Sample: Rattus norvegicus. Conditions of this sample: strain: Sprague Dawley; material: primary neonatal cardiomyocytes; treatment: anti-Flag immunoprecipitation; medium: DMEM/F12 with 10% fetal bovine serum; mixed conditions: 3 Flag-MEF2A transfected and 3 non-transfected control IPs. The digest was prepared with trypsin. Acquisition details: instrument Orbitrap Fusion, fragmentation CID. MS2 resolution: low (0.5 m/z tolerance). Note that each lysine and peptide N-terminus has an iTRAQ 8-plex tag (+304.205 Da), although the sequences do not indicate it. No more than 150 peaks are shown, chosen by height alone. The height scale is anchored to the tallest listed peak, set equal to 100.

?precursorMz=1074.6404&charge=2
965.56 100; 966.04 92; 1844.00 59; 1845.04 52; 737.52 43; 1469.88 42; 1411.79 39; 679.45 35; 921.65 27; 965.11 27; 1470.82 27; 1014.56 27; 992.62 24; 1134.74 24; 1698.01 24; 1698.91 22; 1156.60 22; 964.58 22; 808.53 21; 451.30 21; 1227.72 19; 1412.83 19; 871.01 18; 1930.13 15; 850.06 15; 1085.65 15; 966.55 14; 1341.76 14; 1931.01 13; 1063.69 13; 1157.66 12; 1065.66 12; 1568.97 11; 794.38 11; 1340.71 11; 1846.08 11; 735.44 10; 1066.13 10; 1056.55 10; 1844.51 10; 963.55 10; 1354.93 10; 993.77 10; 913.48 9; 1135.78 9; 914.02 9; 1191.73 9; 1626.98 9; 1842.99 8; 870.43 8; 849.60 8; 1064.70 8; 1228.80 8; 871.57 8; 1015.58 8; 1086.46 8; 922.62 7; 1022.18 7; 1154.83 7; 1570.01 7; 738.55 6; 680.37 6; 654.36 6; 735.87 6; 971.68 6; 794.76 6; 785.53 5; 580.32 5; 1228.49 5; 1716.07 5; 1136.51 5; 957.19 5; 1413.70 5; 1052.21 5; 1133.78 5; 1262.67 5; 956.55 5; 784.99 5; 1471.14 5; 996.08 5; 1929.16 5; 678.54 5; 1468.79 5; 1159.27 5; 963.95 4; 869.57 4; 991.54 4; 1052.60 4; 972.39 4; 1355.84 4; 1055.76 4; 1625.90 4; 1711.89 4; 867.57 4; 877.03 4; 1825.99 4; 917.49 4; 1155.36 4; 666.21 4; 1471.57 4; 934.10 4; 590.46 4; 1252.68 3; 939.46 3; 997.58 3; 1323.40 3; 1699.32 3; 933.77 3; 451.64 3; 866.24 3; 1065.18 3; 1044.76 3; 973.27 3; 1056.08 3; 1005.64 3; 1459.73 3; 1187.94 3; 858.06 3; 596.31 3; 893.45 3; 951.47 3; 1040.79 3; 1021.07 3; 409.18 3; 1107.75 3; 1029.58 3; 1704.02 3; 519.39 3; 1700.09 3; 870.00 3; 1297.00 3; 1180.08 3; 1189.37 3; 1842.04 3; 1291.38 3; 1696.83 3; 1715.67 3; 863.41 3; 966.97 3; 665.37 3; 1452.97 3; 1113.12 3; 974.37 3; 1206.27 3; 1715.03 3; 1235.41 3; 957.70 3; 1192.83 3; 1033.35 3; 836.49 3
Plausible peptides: {"KALAAAGYDVEK": "99%"}
Elemental formula: C76[13C]21H162N23[15N]3O27 | Calculated monoisotopic mass: 2147.2718 Da | Precursor mass error: -2.6 ppm | Intensity explained: 42% | Backbone bonds with an ion: 11 of 11
What each peak is:
m/z 451.30: y1
m/z 580.32: y2
m/z 679.45: y3
m/z 680.37: y3 isotope
m/z 735.44: b9++
m/z 737.52: b1
m/z 738.55: b1 isotope
m/z 794.38: y4
m/z 808.53: b2
m/z 849.60: b11++
m/z 921.65: b3
m/z 922.62: b3 isotope
m/z 992.62: b4
m/z 993.77: b4 isotope
m/z 997.58: y6-NH3
m/z 1014.56: y6
m/z 1015.58: y6 isotope
m/z 1063.69: b5
m/z 1064.70: b5 isotope
m/z 1065.66: p-H2O++
m/z 1085.65: y7
m/z 1086.46: y7 isotope
m/z 1134.74: b6
m/z 1135.78: b6 isotope
m/z 1156.60: y8
m/z 1157.66: y8 isotope
m/z 1191.73: b7
m/z 1192.83: b7 isotope
m/z 1227.72: y9
m/z 1340.71: y10
m/z 1354.93: b8
m/z 1355.84: b8 isotope
m/z 1411.79: y11
m/z 1412.83: y11 isotope
m/z 1469.88: b9
m/z 1470.82: b9 isotope
m/z 1568.97: b10
m/z 1570.01: b10 isotope
m/z 1698.01: b11
m/z 1698.91: b11 isotope